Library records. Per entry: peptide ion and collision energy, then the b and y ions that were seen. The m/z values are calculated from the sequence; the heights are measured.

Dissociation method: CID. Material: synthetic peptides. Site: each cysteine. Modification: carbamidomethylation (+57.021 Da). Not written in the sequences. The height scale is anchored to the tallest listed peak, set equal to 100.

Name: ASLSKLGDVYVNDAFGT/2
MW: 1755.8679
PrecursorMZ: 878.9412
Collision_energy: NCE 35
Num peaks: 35
272.160 1 b3
324.155 7 y3
359.193 6 b4
395.193 4 y4
487.287 13 b5
510.219 5 y5
517.779 3 b10²⁺
567.314 2 b11²⁺
600.372 53 b6
624.262 32 y6
657.393 21 b7
681.849 10 b13²⁺
699.849 7 y13²⁺
717.367 23 b14²⁺
723.331 48 y7
743.365 10 y14²⁺
772.420 43 b8
790.901 66 b15²⁺
799.907 10 y15²⁺
819.412 29 b16²⁺
843.423 4 y16²⁺
871.488 65 b9
886.394 21 y8
985.463 19 y9
1034.552 81 b10
1100.490 7 y10
1133.620 100 b11
1157.511 19 y11
1247.663 19 b12
1270.595 19 y12
1362.690 16 b13
1398.690 5 y13
1433.727 41 b14
1485.722 4 y14
1580.796 7 b15

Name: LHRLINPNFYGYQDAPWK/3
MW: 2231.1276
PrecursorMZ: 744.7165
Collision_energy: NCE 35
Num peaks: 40
251.150 3 b2
333.192 4 y2
372.687 2 y6²⁺
374.235 6 b6²⁺
407.251 4 b3
422.761 3 b7²⁺
430.245 38 y3
454.219 3 y7²⁺
479.783 31 b8²⁺
482.730 4 y8²⁺
501.282 31 y4
520.335 5 b4
553.317 67 b9²⁺
564.261 22 y9²⁺
616.309 17 y5
633.419 25 b5
634.849 70 b10²⁺
637.796 7 y10²⁺
663.359 38 b11²⁺
694.817 2 y11²⁺
747.462 5 b6
800.365 29 y13²⁺
808.920 12 b13²⁺
856.907 1 y14²⁺
866.434 30 b14²⁺
901.952 76 b15²⁺
907.431 20 y7
950.479 7 b16²⁺
958.558 8 b8
964.452 100 y8
991.500 16 y16²⁺
1043.518 21 b17²⁺
1060.029 1 y17²⁺
1105.626 13 b9
1127.516 51 y9
1268.690 2 b10
1274.584 15 y10
1325.711 1 b11
1388.627 1 y11
1485.680 2 y12

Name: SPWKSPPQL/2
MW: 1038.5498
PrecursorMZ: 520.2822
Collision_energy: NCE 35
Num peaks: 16
185.092 10 b2
260.160 4 y2
357.213 12 y3
371.171 13 b3
390.706 2 b7²⁺
428.240 30 y7²⁺
454.266 100 y4
476.766 24 y8²⁺
499.266 19 b4
541.298 25 y5
586.298 16 b5
669.393 16 y6
683.351 6 b6
780.404 4 b7
855.472 27 y7
908.462 8 b8

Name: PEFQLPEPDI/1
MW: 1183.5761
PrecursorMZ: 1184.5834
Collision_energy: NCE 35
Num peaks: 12
344.182 11 y3
374.171 10 b3
502.230 15 b4
570.277 61 y5
615.314 100 b5
683.361 18 y6
712.366 6 b6
811.420 4 y7
841.409 71 b7
938.462 2 b8
958.488 6 y8
1053.489 33 b9

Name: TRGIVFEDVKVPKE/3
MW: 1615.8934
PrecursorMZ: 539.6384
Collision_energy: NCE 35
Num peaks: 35
187.108 3 y3²⁺
214.634 1 b4²⁺
258.156 3 b2
264.169 1 b5²⁺
276.155 11 y2
300.689 14 y5²⁺
315.178 3 b3
337.703 3 b6²⁺
350.224 67 y6²⁺
373.208 48 y3
402.224 5 b7²⁺
407.737 27 y7²⁺
428.262 14 b4
459.738 15 b8²⁺
472.277 63 y4
509.272 8 b9²⁺
527.330 100 b5
573.319 11 b10²⁺
595.327 2 y10²⁺
600.372 36 y5
622.854 50 b11²⁺
651.869 3 y11²⁺
671.380 24 b12²⁺
674.398 37 b6
680.380 8 y12²⁺
699.440 21 y6
735.427 73 b13²⁺
803.441 35 b7
814.467 21 y7
918.468 82 b8
943.509 6 y8
1017.536 26 b9
1090.578 2 y9
1145.631 4 b10
1244.700 17 b11